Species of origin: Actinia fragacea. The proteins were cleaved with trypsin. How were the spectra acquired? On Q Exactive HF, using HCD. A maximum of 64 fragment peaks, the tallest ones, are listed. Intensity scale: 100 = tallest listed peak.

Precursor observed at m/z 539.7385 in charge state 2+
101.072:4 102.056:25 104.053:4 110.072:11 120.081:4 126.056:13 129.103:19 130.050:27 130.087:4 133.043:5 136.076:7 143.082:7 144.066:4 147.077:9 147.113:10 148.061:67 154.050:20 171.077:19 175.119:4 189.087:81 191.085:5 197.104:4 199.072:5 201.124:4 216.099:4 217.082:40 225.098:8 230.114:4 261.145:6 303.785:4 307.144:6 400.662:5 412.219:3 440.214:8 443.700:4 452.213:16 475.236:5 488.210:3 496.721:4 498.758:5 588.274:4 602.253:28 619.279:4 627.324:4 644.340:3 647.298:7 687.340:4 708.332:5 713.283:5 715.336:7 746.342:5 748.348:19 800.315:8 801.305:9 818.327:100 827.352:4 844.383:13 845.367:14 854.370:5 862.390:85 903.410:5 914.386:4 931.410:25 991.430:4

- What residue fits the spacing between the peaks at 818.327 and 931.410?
  The spacing of 113.083 matches leucine or isoleucine (L/I), whose residue mass is 113.084.

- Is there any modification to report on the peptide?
  No, nothing to report.

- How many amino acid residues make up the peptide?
  Residues: 9.

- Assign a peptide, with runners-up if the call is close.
  SENTRDDLE
Confidence in the match: very strong, 99%
Alternatives: -

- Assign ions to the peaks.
  148.061 -> y1 | 261.145 -> y2 | 647.298 -> y5 | 748.348 -> y6 | 862.390 -> y7 | 991.430 -> y8 | 217.082 -> b2 | 588.274 -> b5 | 818.327 -> b7 | 931.410 -> b8 | 130.050 -> y1-H2O | 844.383 -> y7-H2O | 845.367 -> y7-NH3 | 199.072 -> b2-H2O | 800.315 -> b7-H2O | 801.305 -> b7-NH3 | 400.662 -> b7-H2O++ | 914.386 -> b8-NH3 | 189.087 -> a2 | 216.099 -> NT internal | 488.210 -> TRDD internal | 102.056 -> imm(E)

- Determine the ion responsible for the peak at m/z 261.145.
  The peak at m/z 261.145 is assigned to y2, which represents the last 2 residues (LE), charge 1+.

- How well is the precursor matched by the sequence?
  The theoretical m/z is 539.7360, which gives an error of +4.6 ppm.